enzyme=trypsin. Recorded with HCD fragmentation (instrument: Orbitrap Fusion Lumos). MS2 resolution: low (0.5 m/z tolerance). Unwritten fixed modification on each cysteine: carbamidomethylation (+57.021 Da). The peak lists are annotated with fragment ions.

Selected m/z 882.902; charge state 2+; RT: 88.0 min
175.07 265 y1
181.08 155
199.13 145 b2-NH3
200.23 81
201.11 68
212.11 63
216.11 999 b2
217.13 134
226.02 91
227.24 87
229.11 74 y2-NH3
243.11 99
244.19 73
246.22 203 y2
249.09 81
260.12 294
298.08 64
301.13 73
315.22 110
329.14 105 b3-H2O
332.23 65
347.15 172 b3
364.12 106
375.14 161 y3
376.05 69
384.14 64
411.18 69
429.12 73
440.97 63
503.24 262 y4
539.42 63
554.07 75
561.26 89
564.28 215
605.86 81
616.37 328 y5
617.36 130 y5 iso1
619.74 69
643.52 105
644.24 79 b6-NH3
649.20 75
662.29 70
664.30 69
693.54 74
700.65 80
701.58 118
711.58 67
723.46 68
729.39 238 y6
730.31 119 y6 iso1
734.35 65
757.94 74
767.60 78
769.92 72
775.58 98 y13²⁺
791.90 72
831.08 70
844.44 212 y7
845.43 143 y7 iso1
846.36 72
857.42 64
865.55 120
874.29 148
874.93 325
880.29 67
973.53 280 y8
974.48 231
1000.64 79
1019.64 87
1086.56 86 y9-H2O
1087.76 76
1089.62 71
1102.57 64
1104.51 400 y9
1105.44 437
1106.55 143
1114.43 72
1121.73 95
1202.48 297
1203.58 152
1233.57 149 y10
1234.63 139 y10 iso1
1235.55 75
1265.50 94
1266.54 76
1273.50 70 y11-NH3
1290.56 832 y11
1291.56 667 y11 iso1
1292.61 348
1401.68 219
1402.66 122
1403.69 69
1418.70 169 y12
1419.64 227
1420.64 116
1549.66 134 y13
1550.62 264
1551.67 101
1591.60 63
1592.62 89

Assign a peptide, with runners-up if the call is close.
* SQMQGEMEDILQEAR - 0.99